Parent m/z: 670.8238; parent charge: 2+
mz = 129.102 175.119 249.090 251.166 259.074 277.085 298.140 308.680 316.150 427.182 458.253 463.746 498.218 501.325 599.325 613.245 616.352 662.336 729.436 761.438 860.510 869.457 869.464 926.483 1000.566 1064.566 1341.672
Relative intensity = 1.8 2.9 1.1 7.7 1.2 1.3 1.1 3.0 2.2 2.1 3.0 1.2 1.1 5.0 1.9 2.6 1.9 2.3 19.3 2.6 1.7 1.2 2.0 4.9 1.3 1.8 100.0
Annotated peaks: 761.438 y7; 860.510 y8 +V; 1064.566 y10 +GM[+15.9949]; 277.085 b2 +M[+15.9949]E; 129.102 y1-H2O; 1000.566 y10-CH4SO; 259.074 b2-H2O; 249.090 a2
Rank 1: M[+15.9949]EGM[+15.9949]VTDLTLAK
Confidence in the match: 90%
Modifications: oxidation on M1 and oxidation on M4 | Elemental formula: C55H97N13O21S2 | Calculated monoisotopic mass: 1339.6363 Da | Share of listed intensity explained: 7% | Measured neutral mass: 1339.633 Da | Order not shown by the fragments: M1-E2, G3-M4, T6-K12

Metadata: Origin (species): Nicotiana benthamiana. Experimental condition: material: leaf nuclear fractions and isolated Cajal bodies; extract: fluorescence-activated sorted nuclei and particles, crosslink reversed; method: label-free, Orbitrap Exploris 480, top20 HCD; pooled peak list. The peptides come from proteins digested with trypsin. Processing: isotope clusters collapsed and converted to charge 1; other peaks left as measured.